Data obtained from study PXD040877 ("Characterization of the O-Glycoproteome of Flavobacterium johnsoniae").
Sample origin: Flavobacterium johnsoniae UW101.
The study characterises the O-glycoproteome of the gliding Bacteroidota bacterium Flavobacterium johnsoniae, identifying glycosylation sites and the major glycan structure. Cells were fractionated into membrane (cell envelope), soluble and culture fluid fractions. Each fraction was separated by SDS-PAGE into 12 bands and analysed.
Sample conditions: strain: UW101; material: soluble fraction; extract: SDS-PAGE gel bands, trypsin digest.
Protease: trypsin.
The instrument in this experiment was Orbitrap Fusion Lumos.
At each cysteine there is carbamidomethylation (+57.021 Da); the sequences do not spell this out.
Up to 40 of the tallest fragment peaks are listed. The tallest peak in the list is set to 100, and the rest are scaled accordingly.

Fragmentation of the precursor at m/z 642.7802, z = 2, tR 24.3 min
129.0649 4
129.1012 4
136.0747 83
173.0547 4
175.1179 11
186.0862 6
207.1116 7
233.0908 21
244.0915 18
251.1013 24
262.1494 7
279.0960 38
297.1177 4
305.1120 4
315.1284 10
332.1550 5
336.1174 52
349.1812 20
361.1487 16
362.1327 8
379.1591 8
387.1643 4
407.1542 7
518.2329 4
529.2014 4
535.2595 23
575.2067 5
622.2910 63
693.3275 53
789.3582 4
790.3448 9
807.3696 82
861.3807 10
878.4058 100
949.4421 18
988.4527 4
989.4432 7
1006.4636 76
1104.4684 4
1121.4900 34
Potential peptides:
#1 YN[Deamidated]GAANASWSSR	99%
Mods: deamidation on N2
Calculated monoisotopic mass: 1283.5531 Da
Precursor error: -5.6 ppm
Explained intensity: 94%
Bond coverage: 11 of 11
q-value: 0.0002
Source protein: Succinate dehydrogenase (Or fumarate reductase) cytochrome b subunit, b558 family (Fjoh_0677, A5FM53)
Organism: Flavobacterium johnsoniae
Annotation:
129.0649,internal GA
136.0747,immonium Y
173.0547,internal N[Deamidated]G
175.1179,y1
186.0862,internal AN
244.0915,internal N[Deamidated]GA
251.1013,a2
262.1494,y2
279.0960,b2
315.1284,internal N[Deamidated]GAA
332.1550,y3-NH3
336.1174,b3
349.1812,y3
361.1487,internal SWS
379.1591,a4
407.1542,b4
518.2329,y4-NH3
535.2595,y4
575.2067,b6-NH3
622.2910,y5
693.3275,y6
789.3582,y7-H2O
790.3448,y7-NH3
807.3696,y7
861.3807,y8-NH3
878.4058,y8
949.4421,y9
988.4527,y10-H2O
989.4432,y10-NH3
1006.4636,y10
1104.4684,y11-NH3
1121.4900,y11